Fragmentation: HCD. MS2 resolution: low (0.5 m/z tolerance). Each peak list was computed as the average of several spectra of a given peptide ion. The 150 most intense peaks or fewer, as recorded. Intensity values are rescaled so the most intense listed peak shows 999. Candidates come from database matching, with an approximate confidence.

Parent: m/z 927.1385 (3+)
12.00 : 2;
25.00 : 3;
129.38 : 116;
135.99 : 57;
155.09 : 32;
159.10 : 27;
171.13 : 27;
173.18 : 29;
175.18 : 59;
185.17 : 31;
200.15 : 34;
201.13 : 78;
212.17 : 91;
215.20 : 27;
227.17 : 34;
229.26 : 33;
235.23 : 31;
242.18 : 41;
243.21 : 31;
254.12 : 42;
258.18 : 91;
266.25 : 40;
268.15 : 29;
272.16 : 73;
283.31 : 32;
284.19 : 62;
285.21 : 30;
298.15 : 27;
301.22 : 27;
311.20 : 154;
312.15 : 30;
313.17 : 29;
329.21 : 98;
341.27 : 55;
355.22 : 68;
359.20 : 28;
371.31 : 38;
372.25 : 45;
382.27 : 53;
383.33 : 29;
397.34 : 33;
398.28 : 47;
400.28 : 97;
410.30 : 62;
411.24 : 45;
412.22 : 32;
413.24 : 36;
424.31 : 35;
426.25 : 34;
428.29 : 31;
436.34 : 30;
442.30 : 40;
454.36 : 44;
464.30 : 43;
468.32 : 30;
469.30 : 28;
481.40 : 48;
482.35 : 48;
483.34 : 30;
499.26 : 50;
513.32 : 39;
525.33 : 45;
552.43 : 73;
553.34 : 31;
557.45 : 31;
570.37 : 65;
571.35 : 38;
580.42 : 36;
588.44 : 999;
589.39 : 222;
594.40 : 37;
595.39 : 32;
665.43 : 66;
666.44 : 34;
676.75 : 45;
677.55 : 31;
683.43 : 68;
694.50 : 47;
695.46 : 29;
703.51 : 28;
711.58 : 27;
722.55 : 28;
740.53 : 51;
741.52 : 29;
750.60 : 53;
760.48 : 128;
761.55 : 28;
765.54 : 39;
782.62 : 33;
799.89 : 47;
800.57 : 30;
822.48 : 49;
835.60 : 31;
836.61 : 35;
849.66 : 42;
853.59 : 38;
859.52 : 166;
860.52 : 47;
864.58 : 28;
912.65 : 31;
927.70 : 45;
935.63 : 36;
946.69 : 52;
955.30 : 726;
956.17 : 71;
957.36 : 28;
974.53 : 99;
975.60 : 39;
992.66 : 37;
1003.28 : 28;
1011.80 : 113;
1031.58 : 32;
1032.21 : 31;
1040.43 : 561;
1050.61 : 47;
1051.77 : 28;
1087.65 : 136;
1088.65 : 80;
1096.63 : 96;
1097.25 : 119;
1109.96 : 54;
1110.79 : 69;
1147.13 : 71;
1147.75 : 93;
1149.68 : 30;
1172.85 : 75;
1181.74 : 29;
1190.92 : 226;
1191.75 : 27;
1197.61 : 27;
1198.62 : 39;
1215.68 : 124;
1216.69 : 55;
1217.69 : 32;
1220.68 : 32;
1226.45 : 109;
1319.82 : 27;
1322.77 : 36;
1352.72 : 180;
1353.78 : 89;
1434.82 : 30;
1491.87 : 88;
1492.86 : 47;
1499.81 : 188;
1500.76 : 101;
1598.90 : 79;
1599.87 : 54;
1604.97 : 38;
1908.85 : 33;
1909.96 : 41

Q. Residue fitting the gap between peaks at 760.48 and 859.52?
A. The gap amounts to 99.04; the matching residue is valine (V) at residue mass 99.07.

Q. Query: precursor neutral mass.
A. 2778.394 Da, which is the difference m/z − 1.00728 multiplied by 3.

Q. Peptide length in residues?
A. The peptide is 28 residues long.

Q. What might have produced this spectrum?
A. GAEAASTLGLPNVVFHQLDVGDPSSAAR - firm

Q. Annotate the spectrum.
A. y_6 or b_7 (588.44), y_18^2+ (955.30), y_20^2+ (1040.43), y_23^2+ (1190.92), y_14 (1499.81), y_13 (1352.72), y_9 (859.52), b_4-H2O (311.20), y_11 (1087.65), y_8 (760.48), y_12 (1215.68), y_19^2+ (1011.80), y_24^2+ (1226.45), y_14 M+1 (1500.76), y_10 (974.53), b_4 (329.21), b_5 (400.28), y_21^2+ or b_22^2+ (1096.63), b_3 (258.18), y_13 M+1 (1353.78), y_11 M+1 (1088.65), y_15 (1598.90), b_8-H2O (683.43), y_1 (175.18), y_12 M+1 (1216.69), y_15 M+1 (1599.87), b_5-H2O (382.27), y_14^2+ (750.60), y_9 M+1 (860.52), y_16^2+ (849.66), y_10 M+1 (975.60), y_12-NH3 (1198.62), y_2-NH3 (229.26), b_13 (1181.74), y_7 (703.51), y_8 M+1 (761.55)

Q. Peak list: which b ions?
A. b3, b4, b5 and b13.

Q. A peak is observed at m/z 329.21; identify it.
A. The annotation at m/z 329.21 is b_4, which stands for the first 4 residues (GAEA), charge 1+.

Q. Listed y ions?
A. y1, y7, y8, y9, y10, y11, y12, y13, y14, y15, y16, y18, y19, y20, y23 and y24.